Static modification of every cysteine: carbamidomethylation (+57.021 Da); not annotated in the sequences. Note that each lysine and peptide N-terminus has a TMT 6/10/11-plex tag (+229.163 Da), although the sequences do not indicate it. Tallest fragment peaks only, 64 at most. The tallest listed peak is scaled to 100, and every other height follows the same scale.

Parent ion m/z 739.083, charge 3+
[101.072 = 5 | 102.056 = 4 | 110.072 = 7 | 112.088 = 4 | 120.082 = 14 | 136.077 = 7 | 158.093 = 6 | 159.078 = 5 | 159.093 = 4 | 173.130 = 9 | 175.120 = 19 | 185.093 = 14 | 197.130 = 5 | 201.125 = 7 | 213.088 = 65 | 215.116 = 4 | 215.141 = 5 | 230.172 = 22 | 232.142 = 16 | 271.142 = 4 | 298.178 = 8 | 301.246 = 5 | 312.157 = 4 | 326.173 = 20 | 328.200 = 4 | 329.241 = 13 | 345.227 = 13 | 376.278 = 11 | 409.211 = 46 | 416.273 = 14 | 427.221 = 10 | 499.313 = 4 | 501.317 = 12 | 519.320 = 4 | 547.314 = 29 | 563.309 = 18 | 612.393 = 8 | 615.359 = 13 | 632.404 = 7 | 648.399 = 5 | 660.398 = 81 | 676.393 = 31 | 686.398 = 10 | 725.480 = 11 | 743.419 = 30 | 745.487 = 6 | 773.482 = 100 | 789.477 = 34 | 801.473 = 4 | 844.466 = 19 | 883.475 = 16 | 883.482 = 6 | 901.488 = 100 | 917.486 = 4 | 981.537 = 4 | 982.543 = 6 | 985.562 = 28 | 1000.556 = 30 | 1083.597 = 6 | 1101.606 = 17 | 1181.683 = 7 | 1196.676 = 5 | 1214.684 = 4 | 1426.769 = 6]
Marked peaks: 175.12 y1 +R | 232.14 y2 +G | 345.23 y3 +I | 501.32 y5 +GV | 615.36 y6 +N | 686.40 y7 +A | 743.42 y8 +G | 844.47 y9 +T | 901.49 y10 +G | 1000.56 y11 +V | 1101.61 y12 +T | 1214.68 y13 +L | 1426.77 y15 +PD | 329.24 b1 +V | 416.27 b2 +S | 563.31 b3 +M(ox) | 676.39 b4 +L | 789.48 b5 +L | 158.09 y1-NH3 | 215.12 y2-NH3 | 328.20 y3-NH3 | 883.48 y10-H2O | 982.54 y11-H2O | 1083.60 y12-H2O | 1196.68 y13-H2O | 499.31 b3-CH4SO | 612.39 b4-CH4SO | 725.48 b5-CH4SO | 301.25 a1 | 648.40 a4 | 159.08 int. GT | 173.13 int. TV-CO | 185.09 int. PD-CO | 197.13 int. LT-H2O | 201.13 int. TV | 213.09 int. PD | 215.14 int. LT | 271.14 int. NGV | 326.17 int. LPD | 427.22 int. PDLT | 112.09 R-NH3 immonium | 230.17 tag ion
Leading candidate: VSM(ox)LLPDLTVGTGANGVIGR [very strong]
Modified residues: oxidation on M3
Molecular formula: C93[13C]4H168N25[15N]O30S
Theoretical neutral mass: 2214.2245 Da
Matched intensity: 63%
Bonds covered: 17 of 19
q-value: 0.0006
Precursor neutral mass: 2214.227 Da

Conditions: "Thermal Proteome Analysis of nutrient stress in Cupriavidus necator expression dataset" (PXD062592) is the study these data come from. This one is from Cupriavidus necator H16. The sample: strain: H16; material: cells. Peptides were produced with trypsin as the protease. For these measurements the instrument was Q Exactive. Fragment peaks have been charge-reduced to 1+ wherever their charge could be determined.